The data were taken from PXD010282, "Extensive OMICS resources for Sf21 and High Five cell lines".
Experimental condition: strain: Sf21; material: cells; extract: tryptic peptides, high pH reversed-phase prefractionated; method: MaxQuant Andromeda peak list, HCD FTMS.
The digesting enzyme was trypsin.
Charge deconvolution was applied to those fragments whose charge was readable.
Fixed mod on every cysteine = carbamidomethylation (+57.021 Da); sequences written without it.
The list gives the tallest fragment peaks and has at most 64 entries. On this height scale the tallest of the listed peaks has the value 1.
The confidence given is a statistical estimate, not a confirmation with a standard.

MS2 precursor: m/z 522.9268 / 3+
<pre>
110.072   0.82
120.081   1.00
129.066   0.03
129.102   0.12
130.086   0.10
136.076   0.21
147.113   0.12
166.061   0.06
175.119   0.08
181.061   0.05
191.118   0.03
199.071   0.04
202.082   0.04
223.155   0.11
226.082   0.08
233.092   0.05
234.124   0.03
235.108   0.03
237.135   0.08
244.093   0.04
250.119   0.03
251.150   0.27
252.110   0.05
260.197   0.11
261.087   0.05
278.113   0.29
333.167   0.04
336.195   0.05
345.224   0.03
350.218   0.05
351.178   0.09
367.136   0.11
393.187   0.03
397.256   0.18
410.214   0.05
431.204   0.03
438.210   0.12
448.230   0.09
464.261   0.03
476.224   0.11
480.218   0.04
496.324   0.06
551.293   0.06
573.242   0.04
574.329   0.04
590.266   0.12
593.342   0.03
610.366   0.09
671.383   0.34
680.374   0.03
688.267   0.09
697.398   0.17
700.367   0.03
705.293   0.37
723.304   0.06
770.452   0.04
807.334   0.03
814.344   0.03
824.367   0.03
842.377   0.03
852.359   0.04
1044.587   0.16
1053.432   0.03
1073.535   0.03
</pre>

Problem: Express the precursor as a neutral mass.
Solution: 1565.759 Da, from (m/z − 1.00728) × 3.

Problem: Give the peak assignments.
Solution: y1 +K at 147.113 | y2 +L at 260.197 | y3 +H at 397.256 | y4 +V at 496.324 | y5 +N at 610.366 | y6 +S at 697.398 | y9 +NDF at 1073.535 | b2 +EN at 244.093 | b6 at 723.304 | y1-18 at 129.102 | y1-17 at 130.086 | y5-17 at 593.342 | y6-17 at 680.374 | b2-18 at 226.082 | b4-18 at 476.224 | b5-18 at 590.266 | b6-18 at 705.293 | b7-18 at 852.359 | b9-18 at 1053.432 | internal SN at 202.082 | internal LH-28 at 223.155 | internal FS at 235.108 | internal VH at 237.135 | internal LH at 251.150 | internal HN at 252.110 | internal VHL at 350.218 | internal NVH at 351.178 | internal HND at 367.136 | internal SNVH at 438.210 | internal NVHL at 464.261 | internal LHND at 480.218 | Imm-H at 110.072 | Imm-F at 120.081

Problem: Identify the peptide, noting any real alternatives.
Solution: ENLHNDFSNVHLK
Match confidence: 0.99